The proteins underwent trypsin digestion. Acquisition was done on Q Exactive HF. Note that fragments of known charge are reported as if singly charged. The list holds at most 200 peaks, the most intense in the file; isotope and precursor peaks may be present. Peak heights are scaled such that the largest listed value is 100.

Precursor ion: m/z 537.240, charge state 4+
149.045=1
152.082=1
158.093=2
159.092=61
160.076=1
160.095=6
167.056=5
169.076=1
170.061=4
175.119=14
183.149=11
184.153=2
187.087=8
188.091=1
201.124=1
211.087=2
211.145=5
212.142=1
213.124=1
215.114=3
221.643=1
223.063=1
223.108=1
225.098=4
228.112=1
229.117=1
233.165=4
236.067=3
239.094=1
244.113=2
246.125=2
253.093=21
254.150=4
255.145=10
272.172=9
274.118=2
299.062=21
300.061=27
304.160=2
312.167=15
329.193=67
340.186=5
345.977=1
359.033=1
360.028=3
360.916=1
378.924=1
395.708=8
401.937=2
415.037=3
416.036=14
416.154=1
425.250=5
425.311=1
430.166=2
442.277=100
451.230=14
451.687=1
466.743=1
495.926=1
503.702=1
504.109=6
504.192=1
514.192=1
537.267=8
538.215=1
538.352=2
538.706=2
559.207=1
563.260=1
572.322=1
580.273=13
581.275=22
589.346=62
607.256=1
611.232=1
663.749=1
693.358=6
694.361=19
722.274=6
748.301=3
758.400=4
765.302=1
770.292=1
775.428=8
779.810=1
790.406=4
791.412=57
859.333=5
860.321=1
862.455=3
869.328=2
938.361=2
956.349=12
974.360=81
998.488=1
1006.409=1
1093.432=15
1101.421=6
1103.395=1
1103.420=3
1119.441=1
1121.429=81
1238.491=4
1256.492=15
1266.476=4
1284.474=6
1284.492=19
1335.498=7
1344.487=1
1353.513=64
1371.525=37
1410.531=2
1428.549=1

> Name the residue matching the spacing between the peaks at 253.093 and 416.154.
Difference 163.061, in line with tyrosine (Y) (residue mass 163.063).

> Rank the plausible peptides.
DHYDRGDDFYSWFLGPR (high)

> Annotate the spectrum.
y1-17 at 158.093 | imm(W) at 159.092 | imm(W) 13C at 160.095 | y1 at 175.119 | y4(2+) at 221.643 | a2 at 225.098 | internal SW-28 at 246.125 | b2 at 253.093 | y2-17 at 255.145 | y2 at 272.172 | internal SW at 274.118 | y3-17 at 312.167 | y3 at 329.193 | b3 at 416.154 | y4-17 at 425.250 | b7(2+) at 430.166 | y4 at 442.277 | y5-17 at 572.322 | y5 at 589.346 | y6-17 at 758.400 | y6 at 775.428 | b7 at 859.333 | y7 at 862.455 | b8-18 at 956.349 | b8 at 974.360 | a9 at 1093.432 | b9-18 at 1103.420 | b9 at 1121.429 | a10 at 1256.492 | b10-18 at 1266.476 | b10 at 1284.492 | b11-18 at 1353.513 | b11 at 1371.525

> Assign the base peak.
The annotation at m/z 442.277 is y4, which stands for the last 4 residues (LGPR), charge 1+.

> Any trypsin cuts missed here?
The peptide has 1, after R5.

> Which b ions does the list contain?
b2, b3, b7, b8, b9, b10 and b11.

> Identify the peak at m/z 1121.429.
Assignment for m/z 1121.429: b9, i.e. the first 9 residues (DHYDRGDDF), charge 1+.